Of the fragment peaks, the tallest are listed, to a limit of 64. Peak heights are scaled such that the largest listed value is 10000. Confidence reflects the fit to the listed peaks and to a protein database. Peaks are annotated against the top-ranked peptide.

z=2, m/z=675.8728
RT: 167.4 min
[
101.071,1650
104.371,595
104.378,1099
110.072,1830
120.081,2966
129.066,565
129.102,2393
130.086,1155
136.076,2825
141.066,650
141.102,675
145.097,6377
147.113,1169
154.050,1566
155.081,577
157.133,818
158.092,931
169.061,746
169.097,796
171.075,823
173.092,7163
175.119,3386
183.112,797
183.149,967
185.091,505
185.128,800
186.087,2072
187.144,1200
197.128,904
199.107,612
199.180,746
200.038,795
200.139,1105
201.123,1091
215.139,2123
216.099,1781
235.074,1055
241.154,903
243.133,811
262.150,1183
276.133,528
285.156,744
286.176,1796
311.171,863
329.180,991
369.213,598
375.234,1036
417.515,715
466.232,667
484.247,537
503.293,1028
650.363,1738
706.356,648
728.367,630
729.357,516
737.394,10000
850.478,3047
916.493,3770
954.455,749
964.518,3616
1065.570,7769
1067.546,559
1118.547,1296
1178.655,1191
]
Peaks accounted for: y1 at 175.119 | y2 at 262.150 | y3 at 375.234 | y4 at 503.293 | y5 at 650.363 | y6 at 737.394 | y7 at 850.478 | y8 at 964.518 | y9 at 1065.570 | y10 at 1178.655 | b2 at 173.092 | b3 at 286.176 | y1-NH3 at 158.092 | b2-H2O at 155.081 | b4-H2O at 369.213 | a2 at 145.097 | internal AI-CO at 157.133 | internal IS-H2O at 183.112 | internal AI at 185.128 | internal IT-CO at 187.144 | internal IT-H2O at 197.128 | internal IS at 201.123 | internal IT at 215.139 | internal TN at 216.099 | internal FQ at 276.133 | internal ITN-H2O at 311.171 | internal ITN at 329.180 | imm Q at 101.071 | imm F at 120.081
Assignment: TAITNISFQLSR [secure]
Chemical formula: C59H99N17O19; Calculated monoisotopic mass: 1349.7303 Da; Bonds covered: 10 of 11; Organism: Bordetella bronchiseptica; Order not shown by the fragments: T1-A2

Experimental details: Sampled organism(s): Bordetella bronchiseptica. Experimental condition: material: cells; medium: Stainer-Scholte medium. Digest: trypsin. Acquired on Q Exactive.